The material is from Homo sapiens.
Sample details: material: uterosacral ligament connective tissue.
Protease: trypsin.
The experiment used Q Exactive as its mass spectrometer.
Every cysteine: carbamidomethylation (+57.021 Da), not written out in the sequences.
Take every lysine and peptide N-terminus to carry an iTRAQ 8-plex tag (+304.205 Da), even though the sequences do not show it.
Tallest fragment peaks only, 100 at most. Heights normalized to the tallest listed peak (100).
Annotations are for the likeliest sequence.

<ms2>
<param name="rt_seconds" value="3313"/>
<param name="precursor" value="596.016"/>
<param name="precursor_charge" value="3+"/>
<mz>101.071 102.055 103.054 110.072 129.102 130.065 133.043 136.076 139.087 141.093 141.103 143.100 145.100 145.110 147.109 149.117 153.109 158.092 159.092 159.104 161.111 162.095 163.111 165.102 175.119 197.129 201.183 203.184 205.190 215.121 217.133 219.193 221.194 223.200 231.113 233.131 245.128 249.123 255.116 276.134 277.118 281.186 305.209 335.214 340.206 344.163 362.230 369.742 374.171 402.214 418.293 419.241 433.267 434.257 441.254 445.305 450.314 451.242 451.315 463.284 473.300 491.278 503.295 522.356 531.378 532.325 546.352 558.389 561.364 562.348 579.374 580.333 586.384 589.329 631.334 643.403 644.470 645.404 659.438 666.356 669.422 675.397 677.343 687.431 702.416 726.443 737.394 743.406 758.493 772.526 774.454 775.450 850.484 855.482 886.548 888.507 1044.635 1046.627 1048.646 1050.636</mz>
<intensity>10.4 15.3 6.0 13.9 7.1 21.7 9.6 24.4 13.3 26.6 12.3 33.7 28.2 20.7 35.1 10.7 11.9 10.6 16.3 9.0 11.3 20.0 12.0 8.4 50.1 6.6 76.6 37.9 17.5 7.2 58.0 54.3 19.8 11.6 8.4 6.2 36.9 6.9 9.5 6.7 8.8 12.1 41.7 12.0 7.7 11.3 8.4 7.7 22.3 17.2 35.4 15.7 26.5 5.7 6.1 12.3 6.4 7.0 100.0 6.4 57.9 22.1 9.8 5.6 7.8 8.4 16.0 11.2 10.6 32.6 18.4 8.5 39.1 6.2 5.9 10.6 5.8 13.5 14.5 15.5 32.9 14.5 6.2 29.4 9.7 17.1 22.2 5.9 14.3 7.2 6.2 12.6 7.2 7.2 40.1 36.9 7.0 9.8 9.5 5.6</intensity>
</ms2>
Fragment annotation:
m/z 451.32: y1
m/z 473.30: b2
m/z 305.21: tag ion
m/z 586.38: b3
m/z 669.42: b4-H2O
m/z 562.35: y2-NH3
m/z 687.43: b4
m/z 374.17: PFE internal
m/z 579.37: y2
m/z 726.44: y3
m/z 419.24: y4-H2O++
m/z 102.06: E immonium
m/z 659.44: a4
m/z 445.31: a2
m/z 558.39: a3
m/z 561.36: y2-H2O
m/z 101.07: Q immonium
m/z 855.48: y4
Ranking:
1. PALTPFEFQK - 99%
Calculated mass: 1785.0286 Da
Bonds covered: 7 of 9
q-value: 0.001
Source protein: Laminin subunit gamma-1 (LAMC1, P11047)
Location: 637-646
Precursor neutral mass: 1785.026 Da